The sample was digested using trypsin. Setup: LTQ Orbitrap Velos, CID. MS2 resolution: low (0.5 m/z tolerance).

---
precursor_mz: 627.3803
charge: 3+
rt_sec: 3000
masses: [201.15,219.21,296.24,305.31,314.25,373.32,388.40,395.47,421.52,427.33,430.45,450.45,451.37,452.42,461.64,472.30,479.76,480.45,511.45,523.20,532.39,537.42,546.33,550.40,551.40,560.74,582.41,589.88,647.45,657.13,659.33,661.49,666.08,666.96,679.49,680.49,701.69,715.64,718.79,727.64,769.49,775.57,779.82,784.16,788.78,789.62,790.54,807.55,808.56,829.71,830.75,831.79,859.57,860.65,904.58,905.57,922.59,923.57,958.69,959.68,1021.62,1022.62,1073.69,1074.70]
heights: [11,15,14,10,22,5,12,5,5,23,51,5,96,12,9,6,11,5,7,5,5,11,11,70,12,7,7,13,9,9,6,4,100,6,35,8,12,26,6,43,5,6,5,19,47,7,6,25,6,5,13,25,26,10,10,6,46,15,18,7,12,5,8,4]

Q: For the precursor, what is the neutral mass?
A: 1879.119 Da; that is (m/z − 1.00728) times 3.

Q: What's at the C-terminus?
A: It is lysine (K).

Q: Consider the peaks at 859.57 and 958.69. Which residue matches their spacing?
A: The gap comes to 99.12. The residue that fits is valine (V), residue mass 99.07.

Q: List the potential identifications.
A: (ac)-ASLLK(itraq8)VDQEVK(itraq8), very high

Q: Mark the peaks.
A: b2 at 201.15, b3-H2O at 296.24, b3 at 314.25, b5-H2O(2+) at 421.52, b4 at 427.33, b5(2+) at 430.45, y1 at 451.37, y1 iso1 at 452.42, y5(2+) at 461.64, y6(2+) at 511.45, y2-H2O at 532.39, b7(2+) at 537.42, y2 at 550.40, y2 iso1 at 551.40, y10(3+) at 589.88, b9-H2O(2+) at 657.13, y3-H2O at 661.49, b9(2+) at 666.08, y3 at 679.49, y3 iso1 at 680.49, b10(2+) at 715.64, y7(2+) at 727.64, y8(2+) at 784.16, y4 at 807.55, y4 iso1 at 808.56, y9-H2O(2+) at 831.79, b5 at 859.57, b5 iso1 at 860.65, y5-H2O at 904.58, y5 at 922.59, y5 iso1 at 923.57, b6 at 958.69, b6 iso1 at 959.68, y6 at 1021.62, y6 iso1 at 1022.62, b7 at 1073.69, b7 iso1 at 1074.70

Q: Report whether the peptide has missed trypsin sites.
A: Yes: after K5 (1 in all).

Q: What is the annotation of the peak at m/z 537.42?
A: The ion b7(2+) accounts for m/z 537.42: the first 7 residues (ASLLKVD), charge 2+.

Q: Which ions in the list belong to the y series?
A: y1, y2, y3, y4, y5, y6, y7, y8 and y10.